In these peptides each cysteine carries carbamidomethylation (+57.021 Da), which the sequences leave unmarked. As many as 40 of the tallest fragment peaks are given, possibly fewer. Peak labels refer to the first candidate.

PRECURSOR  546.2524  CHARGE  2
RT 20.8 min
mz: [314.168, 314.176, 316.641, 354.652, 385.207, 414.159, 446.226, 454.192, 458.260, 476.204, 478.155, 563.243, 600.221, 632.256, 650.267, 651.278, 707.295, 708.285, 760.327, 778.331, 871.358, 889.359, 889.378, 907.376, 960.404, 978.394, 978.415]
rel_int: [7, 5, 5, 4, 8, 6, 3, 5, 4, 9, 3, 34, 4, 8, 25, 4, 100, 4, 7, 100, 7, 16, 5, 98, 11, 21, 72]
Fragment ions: 778.331 (y(8)) | 707.295 (y(7)) | 907.376 (y(9)) | 978.415 (y(10)) | 563.243 (y(5)) | 650.267 (y(6)) | 889.359 (y(9)-H2O) | 960.404 (y(10)-H2O) | 476.204 (y(4)) | 632.256 (y(6)-H2O) | 385.207 (b(4)) | 760.327 (y(8)-H2O) | 314.168 (b(3)) | 316.641 (y(6)-H2O²⁺) | 454.192 (y(9)²⁺)
First choice: IAEAGSSDADR, near certain
Error: +1.1 ppm
Explained intensity: 88%
Bonds covered: 7 of 10
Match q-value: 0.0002
Measured neutral mass: 1090.490 Da
Stretches of unproven order: D8-R11

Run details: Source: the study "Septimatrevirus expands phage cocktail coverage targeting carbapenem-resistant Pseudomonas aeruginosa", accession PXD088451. Digestion: trypsin. For these measurements the instrument was timsTOF HT.